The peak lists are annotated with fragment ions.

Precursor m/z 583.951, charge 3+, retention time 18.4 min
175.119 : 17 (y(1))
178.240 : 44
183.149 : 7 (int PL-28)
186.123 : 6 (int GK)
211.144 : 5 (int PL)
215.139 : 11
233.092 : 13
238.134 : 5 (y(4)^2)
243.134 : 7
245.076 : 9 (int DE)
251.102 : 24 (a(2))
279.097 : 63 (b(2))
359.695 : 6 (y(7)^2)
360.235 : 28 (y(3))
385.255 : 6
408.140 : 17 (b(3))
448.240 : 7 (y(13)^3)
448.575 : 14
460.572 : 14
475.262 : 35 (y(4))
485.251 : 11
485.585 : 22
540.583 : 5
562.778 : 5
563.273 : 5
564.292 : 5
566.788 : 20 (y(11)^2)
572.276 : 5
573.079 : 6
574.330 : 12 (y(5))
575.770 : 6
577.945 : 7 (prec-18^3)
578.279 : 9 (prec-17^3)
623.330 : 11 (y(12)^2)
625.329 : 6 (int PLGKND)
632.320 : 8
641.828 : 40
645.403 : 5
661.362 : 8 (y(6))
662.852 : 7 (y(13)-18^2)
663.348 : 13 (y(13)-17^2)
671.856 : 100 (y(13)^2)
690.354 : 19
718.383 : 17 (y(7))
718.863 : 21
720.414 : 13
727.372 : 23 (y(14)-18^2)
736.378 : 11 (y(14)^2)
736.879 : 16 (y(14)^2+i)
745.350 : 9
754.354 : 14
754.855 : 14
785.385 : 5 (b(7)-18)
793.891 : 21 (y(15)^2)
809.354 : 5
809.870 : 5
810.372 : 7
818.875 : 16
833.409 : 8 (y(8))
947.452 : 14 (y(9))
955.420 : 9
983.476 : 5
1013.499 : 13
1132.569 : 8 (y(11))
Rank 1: YDEPLGKNDGSVN[Deamidated]GKR
Probability correct: 99%
Theoretical neutral mass: 1748.8329 Da
Protein match: Tubulin-folding cofactor B (TBCB, Q99426)
Neutral mass: 1748.831 Da

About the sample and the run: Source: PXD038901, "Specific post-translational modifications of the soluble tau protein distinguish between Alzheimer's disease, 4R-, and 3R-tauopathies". The material is from Homo sapiens. The sample: material: post mortem brain cortex. Digestion: trypsin. Acquisition: HCD on Orbitrap Fusion Lumos.